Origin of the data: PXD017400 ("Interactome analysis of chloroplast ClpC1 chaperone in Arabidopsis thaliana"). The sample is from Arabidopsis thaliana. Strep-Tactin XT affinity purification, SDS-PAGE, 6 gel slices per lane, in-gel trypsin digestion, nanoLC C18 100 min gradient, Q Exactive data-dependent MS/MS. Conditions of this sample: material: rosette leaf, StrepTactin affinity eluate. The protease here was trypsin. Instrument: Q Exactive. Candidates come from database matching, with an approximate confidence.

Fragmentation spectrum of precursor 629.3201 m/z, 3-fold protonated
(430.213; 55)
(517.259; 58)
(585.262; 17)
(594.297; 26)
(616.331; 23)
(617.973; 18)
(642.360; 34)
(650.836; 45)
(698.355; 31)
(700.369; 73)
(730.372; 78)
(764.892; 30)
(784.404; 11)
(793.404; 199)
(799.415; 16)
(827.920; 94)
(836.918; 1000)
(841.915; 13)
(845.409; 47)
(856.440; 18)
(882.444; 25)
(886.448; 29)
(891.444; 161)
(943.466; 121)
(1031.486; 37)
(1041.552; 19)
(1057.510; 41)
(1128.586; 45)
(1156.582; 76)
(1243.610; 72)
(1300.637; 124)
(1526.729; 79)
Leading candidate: NVSGEVIRWN[Deamidated]NVSGPEK - confident
Modified residues: deamidation on N10 | Calculated monoisotopic mass: 1884.9330 Da | Precursor error: +2.9 ppm | Matched intensity: 70% | Backbone bonds with an ion: 12 of 16 | Precursor neutral mass: 1884.938 Da | Stretches of unproven order: S13-K17
Annotated peaks:
(430.213; 55) [?]
(517.259; 58) [y5]
(585.262; 17) [?]
(594.297; 26) [y10^2+]
(616.331; 23) [y6]
(617.973; 18) [?]
(642.360; 34) [?]
(650.836; 45) [y11^2+]
(698.355; 31) [?]
(700.369; 73) [y12^2+]
(730.372; 78) [y7]
(764.892; 30) [y13^2+]
(784.404; 11) [y14-H2O^2+]
(793.404; 199) [y14^2+]
(799.415; 16) [?]
(827.920; 94) [y15-H2O^2+]
(836.918; 1000) [y15^2+]
(841.915; 13) [?]
(845.409; 47) [y8]
(856.440; 18) [?]
(882.444; 25) [?]
(886.448; 29) [y16^2+]
(891.444; 161) [?]
(943.466; 121) [?]
(1031.486; 37) [y9]
(1041.552; 19) [b9]
(1057.510; 41) [?]
(1128.586; 45) [a10]
(1156.582; 76) [b10]
(1243.610; 72) [?]
(1300.637; 124) [?]
(1526.729; 79) [?]